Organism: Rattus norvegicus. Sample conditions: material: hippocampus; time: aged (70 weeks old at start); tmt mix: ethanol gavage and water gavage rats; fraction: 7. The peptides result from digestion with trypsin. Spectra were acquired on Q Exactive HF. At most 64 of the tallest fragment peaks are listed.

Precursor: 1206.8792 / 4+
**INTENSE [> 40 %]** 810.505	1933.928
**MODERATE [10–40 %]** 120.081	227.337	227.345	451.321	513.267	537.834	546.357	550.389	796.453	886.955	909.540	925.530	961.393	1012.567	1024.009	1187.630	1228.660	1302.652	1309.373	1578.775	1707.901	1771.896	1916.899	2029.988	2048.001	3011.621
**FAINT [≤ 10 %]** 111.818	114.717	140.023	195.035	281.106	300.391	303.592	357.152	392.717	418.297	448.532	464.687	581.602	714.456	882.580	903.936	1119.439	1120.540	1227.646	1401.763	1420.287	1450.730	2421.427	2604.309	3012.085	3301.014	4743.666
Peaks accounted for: imm. F = 120.081, QNN internal = 357.152, b1 = 418.297, y1 = 451.321, b2 = 546.357, y2 = 550.389, b4 = 796.453, y4 = 810.505, b5 = 909.540, y5 = 925.530, y6 = 1012.567, b7 = 1187.630, y9 = 1227.646, b8 = 1302.652, b13-NH3 = 1916.899, b13 = 1933.928, b14-NH3 = 2029.988
Peptide call: (tmtpro)-LQYSLDYDFQNNQLLVGIIQAAELPALDM(ox)GGTSDPYVK(tmtpro)
Assignment confidence: strong
Calculated monoisotopic mass: 4823.4865 Da; Mass error: +0.3 ppm; Share of listed intensity explained: 53%; Protein's organism: Rattus norvegicus; Observed mass: 4823.488 Da